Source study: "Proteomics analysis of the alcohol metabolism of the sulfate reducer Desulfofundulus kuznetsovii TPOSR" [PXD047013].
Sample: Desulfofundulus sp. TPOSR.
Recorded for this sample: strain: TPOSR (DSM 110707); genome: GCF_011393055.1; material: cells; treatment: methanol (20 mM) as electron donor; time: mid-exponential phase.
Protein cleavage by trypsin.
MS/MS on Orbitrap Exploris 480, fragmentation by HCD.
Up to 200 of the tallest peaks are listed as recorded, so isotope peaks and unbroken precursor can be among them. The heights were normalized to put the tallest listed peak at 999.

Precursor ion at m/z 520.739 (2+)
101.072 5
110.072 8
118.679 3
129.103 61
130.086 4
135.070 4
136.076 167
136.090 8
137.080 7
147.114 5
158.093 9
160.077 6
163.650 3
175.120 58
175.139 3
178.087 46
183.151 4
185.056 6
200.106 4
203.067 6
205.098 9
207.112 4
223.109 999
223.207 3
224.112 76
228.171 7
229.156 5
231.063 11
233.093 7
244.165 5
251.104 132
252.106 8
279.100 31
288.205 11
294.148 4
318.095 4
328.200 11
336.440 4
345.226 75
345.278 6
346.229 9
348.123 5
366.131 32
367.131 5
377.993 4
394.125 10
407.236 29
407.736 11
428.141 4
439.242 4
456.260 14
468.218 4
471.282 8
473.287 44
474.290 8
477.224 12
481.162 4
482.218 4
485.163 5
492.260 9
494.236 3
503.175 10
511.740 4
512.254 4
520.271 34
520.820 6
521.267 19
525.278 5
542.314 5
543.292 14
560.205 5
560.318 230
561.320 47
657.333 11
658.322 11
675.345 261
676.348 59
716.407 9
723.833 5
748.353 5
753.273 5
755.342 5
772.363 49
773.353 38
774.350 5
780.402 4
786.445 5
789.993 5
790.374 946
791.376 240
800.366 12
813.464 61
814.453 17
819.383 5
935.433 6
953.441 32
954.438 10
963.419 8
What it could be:
- SYDDSQGIR, 0.99
Mods: none | Calculated monoisotopic mass: 1039.4571 Da | Share of listed intensity explained: 88% | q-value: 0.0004 | Neutral mass: 1039.463 Da
Fragment matches:
- 223.109: a2
- 790.374: y7
- 675.345: y6
- 791.376: y7 isotope
- 560.318: y5
- 136.076: Y immonium
- 251.104: b2
- 224.112: a2 isotope
- 345.226: y3
- 676.348: y6 isotope
- 175.120: y1
- 772.363: y7-H2O
- 561.320: y5 isotope
- 473.287: y4
- 773.353: y7-NH3
- 953.441: y8
- 366.131: b3
- 279.100: internal YD
- 456.260: y4-NH3
- 543.292: y5-NH3
- 477.224: y8++
- 231.063: internal DD
- 657.333: y6-H2O
- 288.205: y2
- 658.322: y6-NH3
- 328.200: y3-NH3
- 394.125: internal YDD
- 954.438: y8 isotope
- 158.093: y1-NH3
- 346.229: y3 isotope
- 474.290: y4 isotope
- 252.106: b2 isotope
- 233.093: b2-H2O
- 137.080: Y immonium isotope
- 203.067: internal DS
- 185.056: internal DS-H2O
- 935.433: y8-H2O
- 348.123: b3-H2O
- 753.273: b7
- 367.131: b3 isotope
- 774.350: y7-NH3 isotope
- 101.072: Q immonium
- 318.095: internal DDS
- 481.162: b4
- 468.218: y8-H2O++